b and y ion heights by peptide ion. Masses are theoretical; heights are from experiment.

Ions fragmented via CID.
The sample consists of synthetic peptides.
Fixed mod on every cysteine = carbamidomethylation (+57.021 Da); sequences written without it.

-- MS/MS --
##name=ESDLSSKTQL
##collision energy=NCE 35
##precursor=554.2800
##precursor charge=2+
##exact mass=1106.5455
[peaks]
pic 217.082 intensité 40 "b2", pic 260.160 intensité 70 "y2", pic 332.109 intensité 110 "b3", pic 361.208 intensité 110 "y3", pic 388.729 intensité 20 "y7++", pic 424.703 intensité 60 "b8++", pic 445.193 intensité 200 "b4", pic 446.243 intensité 80 "y8++", pic 488.733 intensité 509 "b9++", pic 489.303 intensité 330 "y4",
pic 532.225 intensité 280 "b5", pic 576.335 intensité 569 "y5", pic 619.257 intensité 50 "b6", pic 663.367 intensité 999 "y6", pic 747.352 intensité 70 "b7", pic 776.451 intensité 90 "y7", pic 848.400 intensité 110 "b8", pic 891.478 intensité 120 "y8", pic 976.458 intensité 100 "b9"

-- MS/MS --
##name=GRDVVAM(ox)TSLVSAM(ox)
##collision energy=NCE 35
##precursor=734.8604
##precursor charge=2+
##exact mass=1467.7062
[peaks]
pic 237.090 intensité 50 "y2", pic 324.122 intensité 270 "y3", pic 329.157 intensité 20 "b3", pic 423.191 intensité 130 "y4", pic 423.711 intensité 20 "b8++", pic 428.225 intensité 40 "b4", pic 523.769 intensité 20 "b10++", pic 527.294 intensité 210 "b5", pic 536.275 intensité 50 "y5", pic 573.303 intensité 20 "b11++",
pic 598.331 intensité 80 "b6", pic 616.819 intensité 30 "b12++", pic 623.307 intensité 60 "y6", pic 652.337 intensité 110 "b13++", pic 706.350 intensité 20 "y13++", pic 724.355 intensité 70 "y7", pic 745.366 intensité 110 "b7", pic 846.414 intensité 90 "b8", pic 871.390 intensité 60 "y8", pic 933.446 intensité 70 "b9",
pic 942.427 intensité 160 "y9", pic 1041.495 intensité 40 "y10", pic 1046.530 intensité 280 "b10", pic 1145.598 intensité 999 "b11", pic 1232.630 intensité 160 "b12", pic 1303.667 intensité 190 "b13"

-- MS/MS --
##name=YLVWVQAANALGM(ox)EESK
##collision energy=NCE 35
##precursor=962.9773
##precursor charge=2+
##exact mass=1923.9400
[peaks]
pic 277.155 intensité 20 "b2", pic 363.187 intensité 30 "y3", pic 376.223 intensité 70 "b3", pic 492.230 intensité 140 "y4", pic 562.302 intensité 220 "b4", pic 568.766 intensité 20 "y11++", pic 639.265 intensité 150 "y5", pic 661.371 intensité 320 "b5", pic 682.330 intensité 20 "y13++", pic 696.287 intensité 999 "y6",
pic 775.369 intensité 190 "y14++", pic 789.429 intensité 180 "b6", pic 809.371 intensité 430 "y7", pic 824.904 intensité 160 "y15++", pic 860.466 intensité 260 "b7", pic 880.408 intensité 350 "y8", pic 881.446 intensité 120 "y16++", pic 931.504 intensité 460 "b8", pic 994.451 intensité 569 "y9", pic 1045.547 intensité 110 "b9",
pic 1065.488 intensité 569 "y10", pic 1116.584 intensité 290 "b10", pic 1136.525 intensité 490 "y11", pic 1229.668 intensité 440 "b11", pic 1264.584 intensité 699 "y12", pic 1286.689 intensité 120 "b12", pic 1363.652 intensité 300 "y13", pic 1433.725 intensité 130 "b13", pic 1549.732 intensité 150 "y14", pic 1562.767 intensité 80 "b14",
pic 1648.800 intensité 20 "y15", pic 1691.810 intensité 100 "b15", pic 1778.842 intensité 40 "b16"

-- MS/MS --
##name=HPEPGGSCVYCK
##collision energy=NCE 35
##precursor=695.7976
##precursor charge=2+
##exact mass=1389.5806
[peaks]
pic 235.119 intensité 333 "b2", pic 307.143 intensité 74 "y2", pic 364.162 intensité 74 "b3", pic 470.207 intensité 148 "y3", pic 514.220 intensité 222 "y9++", pic 542.729 intensité 37 "b10++", pic 575.257 intensité 74 "b6", pic 622.745 intensité 37 "b11++", pic 627.268 intensité 888 "y11++", pic 662.289 intensité 74 "b7",
pic 921.388 intensité 74 "b9", pic 930.381 intensité 37 "y8", pic 1027.434 intensité 999 "y9", pic 1084.452 intensité 37 "b10", pic 1156.476 intensité 518 "y10", pic 1244.482 intensité 37 "b11", pic 1253.529 intensité 74 "y11"

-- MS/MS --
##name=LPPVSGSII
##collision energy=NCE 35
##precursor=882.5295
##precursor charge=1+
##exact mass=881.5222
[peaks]
pic 308.197 intensité 10 "b3", pic 407.265 intensité 120 "b4", pic 476.271 intensité 50 "y5", pic 494.297 intensité 40 "b5", pic 551.319 intensité 60 "b6", pic 638.351 intensité 210 "b7", pic 672.393 intensité 180 "y7", pic 751.435 intensité 999 "b8", pic 769.445 intensité 290 "y8"

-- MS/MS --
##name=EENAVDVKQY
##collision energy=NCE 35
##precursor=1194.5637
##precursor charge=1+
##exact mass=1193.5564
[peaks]
pic 373.135 intensité 20 "b3", pic 438.235 intensité 400 "y3", pic 444.173 intensité 50 "b4", pic 537.303 intensité 500 "y4", pic 543.241 intensité 130 "b5", pic 652.330 intensité 290 "y5", pic 658.268 intensité 220 "b6", pic 751.398 intensité 100 "y6", pic 757.336 intensité 370 "b7", pic 822.436 intensité 50 "y7",
pic 885.431 intensité 80 "b8", pic 936.479 intensité 200 "y8", pic 1013.490 intensité 999 "b9", pic 1065.521 intensité 70 "y9"

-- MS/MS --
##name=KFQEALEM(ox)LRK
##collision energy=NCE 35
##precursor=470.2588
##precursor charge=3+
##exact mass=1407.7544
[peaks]
pic 276.171 intensité 30 "b2", pic 282.170 intensité 70 "y4++", pic 303.214 intensité 20 "y2", pic 346.692 intensité 30 "y5++", pic 403.234 intensité 30 "y6++", pic 416.298 intensité 40 "y3", pic 438.752 intensité 80 "y7++", pic 503.273 intensité 40 "y8++", pic 533.272 intensité 30 "b4", pic 563.333 intensité 60 "y4",
pic 567.303 intensité 190 "y9++", pic 604.309 intensité 70 "b5", pic 631.832 intensité 100 "b10++", pic 640.837 intensité 999 "y10++", pic 692.376 intensité 70 "y5", pic 717.393 intensité 40 "b6", pic 805.460 intensité 10 "y6", pic 846.436 intensité 30 "b7", pic 876.497 intensité 10 "y7", pic 1005.540 intensité 10 "y8"